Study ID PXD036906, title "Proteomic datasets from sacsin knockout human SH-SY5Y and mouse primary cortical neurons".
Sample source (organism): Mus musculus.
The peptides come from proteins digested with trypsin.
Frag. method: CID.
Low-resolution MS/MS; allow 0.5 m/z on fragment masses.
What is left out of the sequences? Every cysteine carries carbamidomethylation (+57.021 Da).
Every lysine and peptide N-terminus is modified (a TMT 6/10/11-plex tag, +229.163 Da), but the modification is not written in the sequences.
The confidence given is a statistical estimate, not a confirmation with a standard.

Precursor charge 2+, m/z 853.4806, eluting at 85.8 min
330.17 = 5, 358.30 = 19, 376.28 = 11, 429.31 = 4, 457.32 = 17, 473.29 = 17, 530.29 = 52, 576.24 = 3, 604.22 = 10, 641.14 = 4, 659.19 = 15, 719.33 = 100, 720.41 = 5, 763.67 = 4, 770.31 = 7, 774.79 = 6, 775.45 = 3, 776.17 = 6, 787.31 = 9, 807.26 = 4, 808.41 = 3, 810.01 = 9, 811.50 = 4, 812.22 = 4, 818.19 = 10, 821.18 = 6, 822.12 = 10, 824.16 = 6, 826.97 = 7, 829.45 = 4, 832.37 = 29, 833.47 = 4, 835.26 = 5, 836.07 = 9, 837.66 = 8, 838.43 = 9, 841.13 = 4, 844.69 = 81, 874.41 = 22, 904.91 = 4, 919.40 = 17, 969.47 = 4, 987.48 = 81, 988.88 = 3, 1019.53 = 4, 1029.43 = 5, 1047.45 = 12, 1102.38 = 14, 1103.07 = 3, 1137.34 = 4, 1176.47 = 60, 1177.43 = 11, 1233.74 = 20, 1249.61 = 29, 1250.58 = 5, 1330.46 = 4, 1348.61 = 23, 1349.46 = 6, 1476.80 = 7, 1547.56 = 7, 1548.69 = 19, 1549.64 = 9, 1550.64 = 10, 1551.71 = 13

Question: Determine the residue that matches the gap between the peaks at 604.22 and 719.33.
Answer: Observed 115.11, residue mass 115.03, matched to aspartate (D).

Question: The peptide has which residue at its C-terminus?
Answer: Residue: lysine (K).

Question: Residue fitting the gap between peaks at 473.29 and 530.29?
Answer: Peak-to-peak difference 57.00; matches glycine (G), residue mass 57.02.

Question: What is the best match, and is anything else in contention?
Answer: QVFDLSQEGPK
Estimated probability: 99%
Competing matches: none

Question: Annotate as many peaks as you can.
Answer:
ion	m/z
a1	330.17
b1 or y1-H2O	358.30
y1	376.28
a2	429.31
b2	457.32
y2	473.29
y3	530.29
a3	576.24
b3	604.22
y4	659.19
b4	719.33
b4 iso1	720.41
y5-NH3	770.31
y5	787.31
b5	832.37
b5 iso1	833.47
precursor-H2O++	844.69
y6	874.41
b6	919.40
y7-H2O	969.47
y7	987.48
a7	1019.53
b7-H2O	1029.43
b7	1047.45
y8	1102.38
b8	1176.47
b8 iso1	1177.43
y9	1249.61
y9 iso1	1250.58
b10	1330.46
y10	1348.61
y10 iso1	1349.46

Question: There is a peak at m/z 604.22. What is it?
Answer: Ion: b3. m/z: 604.22. Corresponds to the first 3 residues (QVF), charge 1+.